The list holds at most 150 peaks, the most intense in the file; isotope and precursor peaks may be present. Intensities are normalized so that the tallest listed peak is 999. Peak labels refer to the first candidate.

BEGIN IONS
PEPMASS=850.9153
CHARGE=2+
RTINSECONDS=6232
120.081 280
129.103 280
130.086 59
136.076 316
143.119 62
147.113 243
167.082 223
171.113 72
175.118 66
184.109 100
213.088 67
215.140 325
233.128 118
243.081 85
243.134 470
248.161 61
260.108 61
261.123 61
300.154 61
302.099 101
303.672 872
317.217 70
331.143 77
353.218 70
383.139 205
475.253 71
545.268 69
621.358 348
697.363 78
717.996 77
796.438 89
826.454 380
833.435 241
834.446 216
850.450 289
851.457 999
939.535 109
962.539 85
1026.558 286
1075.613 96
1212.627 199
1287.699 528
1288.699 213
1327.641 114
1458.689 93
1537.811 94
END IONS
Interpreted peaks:
y1 +K 147.113
y3 +AV 317.217
y8 826.454
y9 +I 939.535
y10 +S 1026.558
y12 +GE 1212.627
y13 +D 1327.641
y14 +M 1458.689
b2 +IE 243.134
y1-H2O 129.103
y1-NH3 130.086
a2 215.140
int DGE 302.099
imm F 120.081
Best hit: IEMDGESIGSFAFAVK
How sure: 99%
Runners-up: none
Modified residues: none
Neutral mass: 1699.816 Da
Probable co-eluting peptide: QMASILAVAESYPDLKANQNFLK (3+, m/z 851.11): b2 260.108, b3 331.143, y7 834.446, y8 962.539, y11 1287.699

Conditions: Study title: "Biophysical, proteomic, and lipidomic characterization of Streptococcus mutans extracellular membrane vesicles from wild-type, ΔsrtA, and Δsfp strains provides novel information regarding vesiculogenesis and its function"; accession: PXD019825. The sample is from Streptococcus mutans serotype C. Bligh and Dyer protein extraction, trypsin/Lys-C digestion, nanoLC on C18 with a 260 min gradient, Q Exactive HF Orbitrap, label-free, data-dependent acquisition. Sample conditions: material: cytoplasmic membrane; medium: Terleckyj defined medium; genotype: wild type. Enzyme: trypsin. Instrument used: Q Exactive HF.